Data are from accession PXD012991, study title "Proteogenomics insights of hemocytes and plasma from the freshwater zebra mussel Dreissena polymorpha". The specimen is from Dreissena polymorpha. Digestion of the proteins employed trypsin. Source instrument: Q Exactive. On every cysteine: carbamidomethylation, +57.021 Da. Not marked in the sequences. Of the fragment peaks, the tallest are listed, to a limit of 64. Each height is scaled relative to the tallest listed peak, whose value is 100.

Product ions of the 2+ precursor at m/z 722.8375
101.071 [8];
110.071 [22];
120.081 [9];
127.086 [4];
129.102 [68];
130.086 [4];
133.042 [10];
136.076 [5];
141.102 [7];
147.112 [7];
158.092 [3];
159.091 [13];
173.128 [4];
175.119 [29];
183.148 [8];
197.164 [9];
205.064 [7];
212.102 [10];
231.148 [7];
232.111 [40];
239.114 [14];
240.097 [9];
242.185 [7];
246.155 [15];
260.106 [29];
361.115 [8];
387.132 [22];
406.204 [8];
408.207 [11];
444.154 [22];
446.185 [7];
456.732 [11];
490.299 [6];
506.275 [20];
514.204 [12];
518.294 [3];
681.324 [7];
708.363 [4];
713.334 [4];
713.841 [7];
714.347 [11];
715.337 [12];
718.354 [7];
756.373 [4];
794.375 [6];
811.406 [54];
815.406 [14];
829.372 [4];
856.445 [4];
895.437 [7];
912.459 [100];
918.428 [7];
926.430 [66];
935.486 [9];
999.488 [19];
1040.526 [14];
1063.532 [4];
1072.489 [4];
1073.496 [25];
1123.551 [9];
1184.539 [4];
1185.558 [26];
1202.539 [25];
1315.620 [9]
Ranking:
- CVWSTPPQNEAR - probable
Theoretical neutral mass: 1443.6565 Da; Error: +2.7 ppm; Intensity explained: 43%; Bonds covered: 7 of 11; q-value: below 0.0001; Protein: YTH domain-containing protein (DPMN_064112, A0A9D4CBQ3); Location: 307-318; Protein's organism: Dreissena polymorpha; Neutral mass: 1443.660 Da
Assigned peaks:
* 101.071 = immonium Q
* 133.042 = a1
* 158.092 = y1-NH3
* 159.091 = immonium W
* 175.119 = y1
* 232.111 = a2
* 246.155 = y2
* 260.106 = b2
* 406.204 = y7++
* 446.185 = b3
* 456.732 = y8++
* 713.841 = prec-H2O++
* 714.347 = y6
* 794.375 = y7-NH3
* 811.406 = y7
* 895.437 = y8-NH3
* 912.459 = y8
* 999.488 = y9
* 1185.558 = y10
Probably co-isolated: QQM(+15.99)GAPPPDSLMR/2 at m/z 722.34, with y4 506.275, y6 718.354, y7 815.406, y10 1040.526, y12 1315.620